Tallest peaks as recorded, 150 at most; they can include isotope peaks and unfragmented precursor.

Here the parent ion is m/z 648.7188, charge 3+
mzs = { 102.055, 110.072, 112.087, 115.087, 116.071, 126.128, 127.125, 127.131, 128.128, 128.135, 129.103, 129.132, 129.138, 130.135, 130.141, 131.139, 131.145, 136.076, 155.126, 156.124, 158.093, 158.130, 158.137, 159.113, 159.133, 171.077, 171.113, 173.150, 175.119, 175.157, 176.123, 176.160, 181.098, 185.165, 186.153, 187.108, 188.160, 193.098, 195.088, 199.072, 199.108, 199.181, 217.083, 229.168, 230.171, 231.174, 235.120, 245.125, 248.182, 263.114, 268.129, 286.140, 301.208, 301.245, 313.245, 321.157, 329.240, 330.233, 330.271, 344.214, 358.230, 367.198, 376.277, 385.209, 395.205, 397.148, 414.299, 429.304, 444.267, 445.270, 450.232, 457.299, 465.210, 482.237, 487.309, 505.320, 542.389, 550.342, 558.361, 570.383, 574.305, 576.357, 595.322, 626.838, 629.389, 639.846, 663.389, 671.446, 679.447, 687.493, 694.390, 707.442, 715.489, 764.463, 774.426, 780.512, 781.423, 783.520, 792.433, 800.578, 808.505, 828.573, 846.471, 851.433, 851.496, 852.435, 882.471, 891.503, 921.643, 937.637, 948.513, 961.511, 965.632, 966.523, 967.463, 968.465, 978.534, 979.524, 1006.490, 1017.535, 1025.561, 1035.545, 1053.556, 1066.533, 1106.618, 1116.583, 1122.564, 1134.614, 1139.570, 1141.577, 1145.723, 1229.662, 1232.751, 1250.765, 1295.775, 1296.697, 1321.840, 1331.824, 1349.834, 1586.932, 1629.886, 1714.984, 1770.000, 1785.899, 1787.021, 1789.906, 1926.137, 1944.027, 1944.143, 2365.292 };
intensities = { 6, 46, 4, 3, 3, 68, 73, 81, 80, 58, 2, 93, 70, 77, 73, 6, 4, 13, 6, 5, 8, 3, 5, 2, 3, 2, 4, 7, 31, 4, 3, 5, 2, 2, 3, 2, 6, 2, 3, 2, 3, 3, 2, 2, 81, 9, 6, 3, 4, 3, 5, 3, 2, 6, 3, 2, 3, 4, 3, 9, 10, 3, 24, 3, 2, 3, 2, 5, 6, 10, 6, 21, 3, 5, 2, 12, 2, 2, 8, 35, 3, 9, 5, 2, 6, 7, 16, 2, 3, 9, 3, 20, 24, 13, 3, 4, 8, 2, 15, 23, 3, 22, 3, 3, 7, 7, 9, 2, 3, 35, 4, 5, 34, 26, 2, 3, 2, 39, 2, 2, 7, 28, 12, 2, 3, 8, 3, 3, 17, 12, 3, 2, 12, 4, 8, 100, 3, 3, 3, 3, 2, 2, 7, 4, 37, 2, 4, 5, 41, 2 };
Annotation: y1 +R 175.12, y3 +GY 395.21, y4 +S 482.24, y5 +I 595.32, y6 +V 694.39, y7 +S 781.42, y8 +T 882.47, y9 +P 979.52, y10 +H 1116.58, y11 +I 1229.66, y12 +K[TMT6plex] 1586.93, b1 +[TMT6plex]-Q 358.23, b2 +K[TMT6plex] 715.49, b3 +I 828.57, b4 +H 965.63, b7 +PTS 1250.77, b8 +V 1349.83, y1-NH3 158.09, y2-NH3 321.16, y4-NH3 465.21, y9-H2O 961.51, b6-H2O 1145.72, b7-H2O 1232.75, b8-H2O 1331.82, a1 330.23, a2 687.49, a3 800.58, a4 937.64, a8 1321.84, precursor 1944.14, int. PTS-H2O 268.13, int. PTS 286.14, int. PTSV 385.21, H immonium 110.07, R-NH3 immonium 112.09, Y immonium 136.08, tag ion 230.17, reporter 126.13, reporter 127.13, reporter 127.13, reporter 128.13, reporter 128.14, reporter 129.13, reporter 129.14, reporter 130.14, reporter 130.14, reporter 131.14, reporter 131.15, y1+i 176.12, tag ion+i 231.17
Possible identities: {"[TMT6plex]-QK[TMT6plex]IHPTSVISGYR": "99%"}
Modified residues: a TMT 6/10/11-plex tag on the N-terminus and a TMT 6/10/11-plex tag on K2; Calculated monoisotopic mass: 1943.1358 Da; Mass error: -0.6 ppm; Backbone bonds with an ion: 11 of 12; Precursor neutral mass: 1943.135 Da; Order not shown by the fragments: G11-Y12

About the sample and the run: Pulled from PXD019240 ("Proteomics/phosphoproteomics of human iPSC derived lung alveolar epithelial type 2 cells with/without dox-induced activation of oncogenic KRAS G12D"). Origin (species): Homo sapiens. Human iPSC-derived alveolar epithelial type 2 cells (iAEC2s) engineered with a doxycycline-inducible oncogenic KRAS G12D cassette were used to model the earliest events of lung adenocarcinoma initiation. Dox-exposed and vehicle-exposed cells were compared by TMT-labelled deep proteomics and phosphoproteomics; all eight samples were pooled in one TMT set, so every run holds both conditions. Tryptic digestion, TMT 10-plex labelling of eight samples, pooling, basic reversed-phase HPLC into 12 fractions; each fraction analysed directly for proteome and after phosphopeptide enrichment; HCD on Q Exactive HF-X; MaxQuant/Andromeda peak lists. Conditions of this sample: strain: iPSC line with NKX2-1 GFP and SFTPC tdTomato reporters; material: iPSC-derived alveolar epithelial type 2 cells; genotype: doxycycline-inducible KRAS G12D in AAVS1; extract: whole proteome; tmt mix: doxycycline vs vehicle. Protein cleavage by trypsin. Data acquired on Q Exactive HF-X. Charge deconvolution was applied to those fragments whose charge was readable.